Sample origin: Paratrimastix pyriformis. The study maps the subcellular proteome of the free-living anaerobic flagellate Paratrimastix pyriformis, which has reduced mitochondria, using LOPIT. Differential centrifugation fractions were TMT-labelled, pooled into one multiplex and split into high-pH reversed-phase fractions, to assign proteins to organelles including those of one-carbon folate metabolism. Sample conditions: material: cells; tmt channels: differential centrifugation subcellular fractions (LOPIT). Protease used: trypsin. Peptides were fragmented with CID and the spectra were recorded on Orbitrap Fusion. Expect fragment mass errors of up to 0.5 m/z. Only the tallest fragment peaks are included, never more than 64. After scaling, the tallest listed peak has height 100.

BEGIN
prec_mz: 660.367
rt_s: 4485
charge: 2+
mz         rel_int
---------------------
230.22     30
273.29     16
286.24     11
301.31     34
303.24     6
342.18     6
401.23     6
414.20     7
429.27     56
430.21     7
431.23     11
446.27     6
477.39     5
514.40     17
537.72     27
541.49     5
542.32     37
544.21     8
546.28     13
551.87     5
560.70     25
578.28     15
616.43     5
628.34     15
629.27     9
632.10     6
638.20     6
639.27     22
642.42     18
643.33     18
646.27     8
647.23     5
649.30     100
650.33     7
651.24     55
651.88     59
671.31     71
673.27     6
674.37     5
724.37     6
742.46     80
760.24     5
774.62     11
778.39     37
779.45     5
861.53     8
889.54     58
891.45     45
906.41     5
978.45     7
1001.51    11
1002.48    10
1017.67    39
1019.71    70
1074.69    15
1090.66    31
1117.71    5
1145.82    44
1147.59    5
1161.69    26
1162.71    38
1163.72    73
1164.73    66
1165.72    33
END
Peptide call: [TMT6plex]-AQLEAFQGAR
Conf.: 0.99
Modified residues: a TMT 6/10/11-plex tag on the N-terminus
Formula: C55[13C]4H95N16[15N]O17
Calculated mass: 1318.7196 Da
Share of listed intensity explained: 59%
Backbone bonds with an ion: 9 of 9
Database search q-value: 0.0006
Protein's organism: Paratrimastix pyriformis
Measured neutral mass: 1318.719 Da
Residues whose order the peaks leave open: none
Peak assignments: 303.24 [y3], 431.23 [y4], 578.28 [y5], 649.30 [y6], 778.39 [y7], 891.45 [y8], 446.27 [y8++], 1019.71 [y9], 301.31 [b1], 429.27 [b2], 542.32 [b3], 671.31 [b4], 742.46 [b5], 889.54 [b6], 1017.67 [b7], 1074.69 [b8], 1145.82 [b9], 286.24 [y3-NH3], 414.20 [y4-NH3], 1001.51 [y9-H2O], 724.37 [b5-H2O], 273.29 [a1], 401.23 [a2], 514.40 [a3], 861.53 [a6], 1117.71 [a9], 651.24 [precursor-H2O++], 430.21 [b2 isotope], 650.33 [y6 isotope], 779.45 [y7 isotope]